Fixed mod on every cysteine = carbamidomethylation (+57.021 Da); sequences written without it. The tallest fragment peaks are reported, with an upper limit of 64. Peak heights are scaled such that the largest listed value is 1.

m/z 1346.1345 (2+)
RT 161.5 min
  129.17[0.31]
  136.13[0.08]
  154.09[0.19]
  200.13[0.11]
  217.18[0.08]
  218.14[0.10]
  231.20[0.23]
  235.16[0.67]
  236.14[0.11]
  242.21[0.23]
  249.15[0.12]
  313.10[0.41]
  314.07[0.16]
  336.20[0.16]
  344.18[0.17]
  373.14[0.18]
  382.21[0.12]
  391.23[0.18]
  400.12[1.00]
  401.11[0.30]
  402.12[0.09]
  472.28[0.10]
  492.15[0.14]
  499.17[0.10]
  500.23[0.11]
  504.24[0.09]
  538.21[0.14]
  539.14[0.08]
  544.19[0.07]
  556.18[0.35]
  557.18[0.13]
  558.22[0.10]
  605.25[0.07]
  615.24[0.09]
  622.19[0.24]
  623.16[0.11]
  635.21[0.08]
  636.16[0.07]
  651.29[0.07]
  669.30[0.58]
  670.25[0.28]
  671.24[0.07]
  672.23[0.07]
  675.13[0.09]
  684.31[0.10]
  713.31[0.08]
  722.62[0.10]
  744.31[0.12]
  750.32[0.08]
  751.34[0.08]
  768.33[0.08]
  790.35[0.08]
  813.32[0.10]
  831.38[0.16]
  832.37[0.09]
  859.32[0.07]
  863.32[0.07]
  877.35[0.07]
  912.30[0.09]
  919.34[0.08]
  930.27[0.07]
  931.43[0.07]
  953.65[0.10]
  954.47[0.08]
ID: TELKPDFFDPASIMDESVLGVSM[+15.9949]F
Match confidence: very strong, 99%
PTMs: oxidation on M23
Mass error: +1.8 ppm
Cleavages seen: 11 of 23
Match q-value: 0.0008
Protein match: Cohesin subunit SA-2 (Stag2, O35638)
Precursor neutral mass: 2690.254 Da
Assignments: 313.10 [y2 +M[+15.9949]F] | 400.12 [y3 +S] | 499.17 [y4 +V] | 556.18 [y5 +G] | 669.30 [y6 +L] | 768.33 [y7 +V] | 231.20 [b2 +TE] | 344.18 [b3 +L] | 472.28 [b4 +K] | 684.31 [b6 +PD] | 831.38 [b7 +F] | 538.21 [y5-H2O] | 651.29 [y6-H2O] | 750.32 [y7-H2O] | 813.32 [b7-H2O] | 401.11 [y3 isotope] | 557.18 [y5 isotope] | 670.25 [y6 isotope] | 832.37 [b7 isotope]

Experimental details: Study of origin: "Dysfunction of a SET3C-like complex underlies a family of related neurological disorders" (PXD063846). Sample origin: Mus musculus. Sample conditions: material: cells; treatment: bait: wild-type EGFP-ANKRD11. Proteins were subjected to digestion with trypsin. Fragmented using HCD. Fragment tolerance: 0.5 m/z.